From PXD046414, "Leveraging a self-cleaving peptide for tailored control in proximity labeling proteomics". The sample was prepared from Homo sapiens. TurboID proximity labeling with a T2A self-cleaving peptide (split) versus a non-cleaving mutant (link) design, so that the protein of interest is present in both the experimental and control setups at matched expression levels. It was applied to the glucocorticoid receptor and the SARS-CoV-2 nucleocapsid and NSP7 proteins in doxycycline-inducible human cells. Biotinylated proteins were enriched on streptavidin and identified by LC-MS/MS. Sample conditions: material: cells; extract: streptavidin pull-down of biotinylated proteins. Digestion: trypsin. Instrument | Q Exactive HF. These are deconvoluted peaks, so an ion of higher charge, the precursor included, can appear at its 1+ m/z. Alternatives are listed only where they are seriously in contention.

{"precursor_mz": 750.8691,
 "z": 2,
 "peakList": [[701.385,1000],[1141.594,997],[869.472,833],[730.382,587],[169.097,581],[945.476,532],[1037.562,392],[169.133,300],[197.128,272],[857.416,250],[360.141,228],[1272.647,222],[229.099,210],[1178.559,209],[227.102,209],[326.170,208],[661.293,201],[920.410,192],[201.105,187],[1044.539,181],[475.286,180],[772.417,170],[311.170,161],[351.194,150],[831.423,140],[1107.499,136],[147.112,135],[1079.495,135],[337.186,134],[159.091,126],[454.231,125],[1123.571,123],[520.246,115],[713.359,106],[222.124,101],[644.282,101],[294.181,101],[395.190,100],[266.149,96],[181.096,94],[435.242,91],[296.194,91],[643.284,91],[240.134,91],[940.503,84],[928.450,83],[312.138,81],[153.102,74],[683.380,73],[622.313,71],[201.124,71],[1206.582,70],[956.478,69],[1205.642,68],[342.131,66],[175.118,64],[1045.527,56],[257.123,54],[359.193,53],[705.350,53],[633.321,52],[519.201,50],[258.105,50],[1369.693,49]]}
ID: MPMPVNTPLGSNSR, 99%
Mods: none | Molecular formula: C62H105N19O20S2 | Precursor mass error: +0.8 ppm | Backbone bonds with an ion: 10 of 13 | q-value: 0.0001 | Source protein: Nuclear receptor coactivator 6 (NCOA6, Q14686) | Protein positions: 1097-1110 | Measured neutral mass: 1499.724 Da | Order not shown by the fragments: G10-S13
Annotated peaks: y1 175.118, a2 201.105, b2 229.099, internal-PVN 311.170, b3-H2O 342.131, b3 360.141, y5 520.246, y6 633.321, y7-NH3 713.359, y7 730.382, y8 831.423, y9-NH3 928.450, y9 945.476, y10 1044.539, y11-H2O 1123.571, y11 1141.594, y12 1272.647, y13 1369.693